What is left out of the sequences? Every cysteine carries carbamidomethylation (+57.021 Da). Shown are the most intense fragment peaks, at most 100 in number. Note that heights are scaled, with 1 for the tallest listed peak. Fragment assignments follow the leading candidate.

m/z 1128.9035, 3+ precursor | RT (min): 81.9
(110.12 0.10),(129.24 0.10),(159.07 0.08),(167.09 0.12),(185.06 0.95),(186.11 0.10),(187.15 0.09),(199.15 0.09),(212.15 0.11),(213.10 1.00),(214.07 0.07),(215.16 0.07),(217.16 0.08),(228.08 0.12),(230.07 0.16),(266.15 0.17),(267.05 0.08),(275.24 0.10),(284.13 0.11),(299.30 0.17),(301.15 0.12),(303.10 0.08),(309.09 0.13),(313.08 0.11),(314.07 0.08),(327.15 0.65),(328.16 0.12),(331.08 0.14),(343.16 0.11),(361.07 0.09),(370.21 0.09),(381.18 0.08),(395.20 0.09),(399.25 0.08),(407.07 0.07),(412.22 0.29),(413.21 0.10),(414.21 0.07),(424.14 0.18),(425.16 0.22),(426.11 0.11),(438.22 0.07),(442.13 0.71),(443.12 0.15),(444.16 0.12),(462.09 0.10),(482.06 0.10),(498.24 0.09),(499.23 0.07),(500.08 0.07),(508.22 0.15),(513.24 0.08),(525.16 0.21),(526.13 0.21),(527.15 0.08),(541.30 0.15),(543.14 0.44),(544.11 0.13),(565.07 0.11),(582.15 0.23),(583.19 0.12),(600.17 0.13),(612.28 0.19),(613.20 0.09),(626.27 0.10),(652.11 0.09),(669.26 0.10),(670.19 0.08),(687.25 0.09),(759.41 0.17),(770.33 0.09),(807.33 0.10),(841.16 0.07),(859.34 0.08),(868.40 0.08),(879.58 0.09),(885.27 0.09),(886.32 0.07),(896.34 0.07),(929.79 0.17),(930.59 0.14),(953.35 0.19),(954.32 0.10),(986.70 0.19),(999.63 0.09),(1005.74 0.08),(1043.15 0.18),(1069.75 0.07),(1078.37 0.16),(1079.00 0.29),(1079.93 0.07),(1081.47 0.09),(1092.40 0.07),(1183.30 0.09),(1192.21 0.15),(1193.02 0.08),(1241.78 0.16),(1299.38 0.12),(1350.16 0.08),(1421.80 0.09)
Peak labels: 275.24 [y2 +KK], 412.22 [y3 +H], 541.30 [y4 +E], 612.28 [y5 +A], 759.41 [y6 +F], 896.34 [y7 +H], 953.35 [y8 +G], 1081.47 [y9 +Q], 879.58 [y15^2+], 986.70 [y17^2+ +LT], 1043.15 [y18^2+ +L], 1192.21 [y21^2+ +QVA], 1241.78 [y22^2+ +V], 1299.38 [y23^2+ +D], 1350.16 [y24^2+ +T], 1421.80 [y26^2+ +GS], 213.10 [b2 +[Delta:H(2)C(2)]-DA], 327.15 [b3 +N], 442.13 [b4 +D], 543.14 [b5 +T], 600.17 [b6 +G], 687.25 [b7 +S], 395.20 [y3-NH3], 1069.75 [y19-H2O^2+], 309.09 [b3-H2O], 424.14 [b4-H2O], 525.16 [b5-H2O], 582.15 [b6-H2O], 669.26 [b7-H2O], 885.27 [b9-H2O], 185.06 [a2], 110.12 [imm. H], 413.21 [y3 isotope], 443.12 [b4 isotope], 544.11 [b5 isotope], 613.20 [y5 isotope], 954.32 [y8 isotope]
Matches:
#1 [Delta:H(2)C(2)]-DANDTGSTDVQVALLTAQINHLQGHFAEHKK (90%)
Modifications: an acetaldehyde adduct on the N-terminus
Calculated monoisotopic mass: 3383.6858 Da
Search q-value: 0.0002
Neutral mass: 3383.689 Da
Order taken from the database: D1-A2, Q11-A13, L15-T16, A17-L22

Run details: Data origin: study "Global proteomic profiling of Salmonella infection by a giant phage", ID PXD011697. Species sampled: Salmonella phage SPN3US. Sample details: material: cells; medium: M9CA medium with glucose. The protein sample was treated with trypsin for digestion. Spectrometer: Orbitrap Fusion Lumos. Fragments were measured at unit resolution, so match them within 0.5 m/z.